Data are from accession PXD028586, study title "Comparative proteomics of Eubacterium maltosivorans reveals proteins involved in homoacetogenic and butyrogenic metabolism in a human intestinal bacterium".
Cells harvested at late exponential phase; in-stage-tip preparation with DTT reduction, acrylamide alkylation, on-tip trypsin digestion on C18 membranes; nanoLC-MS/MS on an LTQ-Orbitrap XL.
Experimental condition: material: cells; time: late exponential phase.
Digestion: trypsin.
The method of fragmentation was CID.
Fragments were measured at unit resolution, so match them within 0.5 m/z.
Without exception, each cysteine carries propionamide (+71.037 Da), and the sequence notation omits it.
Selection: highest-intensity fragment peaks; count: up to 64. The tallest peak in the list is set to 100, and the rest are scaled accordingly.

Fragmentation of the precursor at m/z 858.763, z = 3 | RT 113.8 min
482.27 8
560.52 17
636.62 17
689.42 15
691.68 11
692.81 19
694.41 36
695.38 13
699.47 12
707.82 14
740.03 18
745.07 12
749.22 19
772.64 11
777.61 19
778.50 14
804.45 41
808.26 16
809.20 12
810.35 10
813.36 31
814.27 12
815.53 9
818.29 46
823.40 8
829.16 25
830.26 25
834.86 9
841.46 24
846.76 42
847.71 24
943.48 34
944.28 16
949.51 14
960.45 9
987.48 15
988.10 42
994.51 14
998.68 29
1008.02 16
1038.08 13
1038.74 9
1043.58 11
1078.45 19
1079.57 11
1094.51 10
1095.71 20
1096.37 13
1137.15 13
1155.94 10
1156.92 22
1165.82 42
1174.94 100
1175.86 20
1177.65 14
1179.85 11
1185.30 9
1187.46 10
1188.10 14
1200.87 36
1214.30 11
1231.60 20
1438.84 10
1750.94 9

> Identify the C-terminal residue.
Residue: arginine (R).

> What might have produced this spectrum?
LLGTDTGEMRLPLVEMEEANEAR, probable

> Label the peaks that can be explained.
y5 at 560.52, y6 at 689.42, y7 at 818.29, y8 at 949.51, y9 at 1078.45, y10 at 1177.65, y12 2+ at 694.41, y14 2+ at 829.16, y17 2+ at 987.48, y18 2+ at 1038.08, y19 2+ at 1095.71, y21 2+ at 1174.94, b11 at 1187.46, b13 2+ at 699.47, b14 2+ at 749.22, b15 2+ at 813.36, b17 2+ at 943.48, b18 2+ at 1008.02, b19 2+ at 1043.58, b22 2+ at 1200.87, y20-H2O 2+ at 1137.15, b5-H2O at 482.27, b14-H2O 2+ at 740.03, b15-H2O 2+ at 804.45, y9 isotope at 1079.57

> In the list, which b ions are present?
b11, b13, b14, b15, b17, b18, b19 and b22.

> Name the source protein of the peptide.
4-hydroxy-tetrahydrodipicolinate synthase (dapA, A0A4P9CCX2), residues 260 to 282.